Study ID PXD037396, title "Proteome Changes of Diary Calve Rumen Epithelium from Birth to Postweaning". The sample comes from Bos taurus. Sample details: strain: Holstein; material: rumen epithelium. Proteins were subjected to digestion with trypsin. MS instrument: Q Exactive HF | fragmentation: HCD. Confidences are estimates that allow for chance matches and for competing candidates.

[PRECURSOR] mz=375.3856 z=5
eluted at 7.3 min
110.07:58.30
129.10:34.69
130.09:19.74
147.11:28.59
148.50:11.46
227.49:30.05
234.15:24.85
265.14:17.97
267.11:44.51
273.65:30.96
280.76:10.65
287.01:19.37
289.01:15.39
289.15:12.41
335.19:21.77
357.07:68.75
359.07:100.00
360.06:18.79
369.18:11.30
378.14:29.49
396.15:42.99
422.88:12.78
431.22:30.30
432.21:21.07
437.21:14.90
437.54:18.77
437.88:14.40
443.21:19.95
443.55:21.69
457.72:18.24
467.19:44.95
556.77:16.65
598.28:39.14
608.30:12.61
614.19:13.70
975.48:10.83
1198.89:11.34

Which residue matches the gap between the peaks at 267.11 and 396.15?
The gap comes to 129.04. The residue that fits is glutamate (E), residue mass 129.04.

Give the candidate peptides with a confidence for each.
HEEAPGHRPTTNPNTSK
Estimated confidence: 0.99

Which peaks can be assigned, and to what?
mz,ion
110.07,H immonium
129.10,y1-H2O
130.09,y1-NH3
147.11,y1
234.15,y2
265.14,y5-NH3++
267.11,b2
273.65,y5++
335.19,y3
378.14,b3-H2O
396.15,b3
431.22,y4-H2O
432.21,y4-NH3
443.21,b12+++
443.55,b12+++ isotope
457.72,b8++
467.19,b4
556.77,b10++
598.28,b11-H2O++

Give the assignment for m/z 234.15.
The ion observed at m/z 234.15 is y2. It represents the last 2 residues (SK), charge 1+.

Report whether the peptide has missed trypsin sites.
There are none.

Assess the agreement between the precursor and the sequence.
The error is +2.2 ppm, given a calculated m/z of 375.3848.